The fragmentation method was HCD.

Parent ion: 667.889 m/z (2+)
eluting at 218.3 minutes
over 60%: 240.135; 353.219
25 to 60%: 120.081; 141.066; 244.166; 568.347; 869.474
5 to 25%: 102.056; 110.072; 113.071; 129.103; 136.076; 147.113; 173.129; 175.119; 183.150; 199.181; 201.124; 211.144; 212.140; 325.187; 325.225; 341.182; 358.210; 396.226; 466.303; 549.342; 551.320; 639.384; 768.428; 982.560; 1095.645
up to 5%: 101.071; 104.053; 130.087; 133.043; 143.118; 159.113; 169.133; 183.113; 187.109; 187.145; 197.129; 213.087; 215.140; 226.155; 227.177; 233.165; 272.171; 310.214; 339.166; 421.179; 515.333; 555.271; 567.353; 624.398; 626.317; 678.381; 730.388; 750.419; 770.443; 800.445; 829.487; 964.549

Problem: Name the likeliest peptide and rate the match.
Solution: [Carbamyl]-PVLLTEAPLNPK
Confidence: very high, 99%

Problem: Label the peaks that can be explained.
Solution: 147.113 [y1] | 244.166 [y2] | 358.210 [y3] | 568.347 [y5] | 639.384 [y6] | 768.428 [y7] | 869.474 [y8] | 982.560 [y9] | 1095.645 [y10] | 141.066 [b1] | 240.135 [b2] | 353.219 [b3] | 466.303 [b4] | 567.353 [b5] | 129.103 [y1-18] | 130.087 [y1-17] | 226.155 [y2-18] | 341.182 [y3-17] | 551.320 [y5-17] | 750.419 [y7-18] | 964.549 [y9-18] | 549.342 [b5-18] | 678.381 [b6-18] | 113.071 [a1] | 212.140 [a2] | 325.225 [a3] | 183.150 [PL-28 internal] | 187.145 [LT-28 internal] | 197.129 [LT-18 internal] | 199.181 [LL-28 internal] | 211.144 [PL internal] | 215.140 [LT internal] | 227.177 [LL internal] | 325.187 [PLN internal] | 396.226 [APLN internal] | 102.056 [Imm-E]

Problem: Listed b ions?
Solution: b1, b2, b3, b4 and b5.

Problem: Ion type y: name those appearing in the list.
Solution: y1, y2, y3, y5, y6, y7, y8, y9 and y10.

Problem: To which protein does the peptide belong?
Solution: Actin, cytoplasmic 2 (ACTG1, P63261), residues 102 to 113; the same sequence is also encoded elsewhere (other genes: 1).

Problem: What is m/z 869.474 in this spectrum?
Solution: m/z 869.474 is due to y8, that is, the last 8 residues (TEAPLNPK), charge 1+.